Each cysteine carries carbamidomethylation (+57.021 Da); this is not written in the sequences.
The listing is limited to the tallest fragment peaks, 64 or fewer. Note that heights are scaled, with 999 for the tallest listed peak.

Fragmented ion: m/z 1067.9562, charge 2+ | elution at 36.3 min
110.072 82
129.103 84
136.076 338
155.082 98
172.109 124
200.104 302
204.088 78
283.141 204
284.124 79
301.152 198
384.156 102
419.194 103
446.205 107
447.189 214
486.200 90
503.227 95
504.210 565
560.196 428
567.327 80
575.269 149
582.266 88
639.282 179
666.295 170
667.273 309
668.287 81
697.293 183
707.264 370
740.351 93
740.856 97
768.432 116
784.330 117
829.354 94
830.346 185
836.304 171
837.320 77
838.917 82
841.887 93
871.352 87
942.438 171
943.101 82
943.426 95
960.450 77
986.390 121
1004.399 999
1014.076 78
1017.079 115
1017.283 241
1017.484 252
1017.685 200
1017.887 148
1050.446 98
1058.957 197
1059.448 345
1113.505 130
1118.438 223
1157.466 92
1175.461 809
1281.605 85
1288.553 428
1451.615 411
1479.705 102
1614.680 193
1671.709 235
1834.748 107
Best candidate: QATYGYYLGNPAEFHDSSD (99%)
Chemical formula: C95H127N23O34 | Calculated monoisotopic mass: 2133.8916 Da | Precursor error: +2.9 ppm | Bonds covered: 12 of 18 | Protein: Reticulocalbin-1 (RCN1, Q15293) | Location: 142-160 | Taxon: Homo sapiens | Observed mass: 2133.898 Da | Residues whose order the peaks leave open: Q1-A2, P11-A12, H15-D19
Peak annotations:
ion	m/z
imm H	110.072
imm Y	136.076
a2	172.109
b2	200.104
b3-H2O	283.141
b3-NH3	284.124
b3	301.152
internal YGY	384.156
b4-H2O	446.205
b4-NH3	447.189
b5-H2O	503.227
b5-NH3	504.210
y5	560.196
internal PAEFH	582.266
b6-H2O	666.295
b6-NH3	667.273
internal PAEFHD	697.293
y6	707.264
b7-H2O	829.354
b7-NH3	830.346
y7	836.304
b8-H2O	942.438
b8-NH3	943.426
b8	960.450
y9-H2O	986.390
y9	1004.399
b9	1017.484
parent-H2O(2+)	1058.957
parent-NH3(2+)	1059.448
b10-H2O	1113.505
y10	1118.438
y11-H2O	1157.466
y11	1175.461
b12-H2O	1281.605
y12	1288.553
y13	1451.615
y14	1614.680
y15	1671.709
y16	1834.748

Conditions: Taxonomy: Homo sapiens. Fragmentation technique: HCD.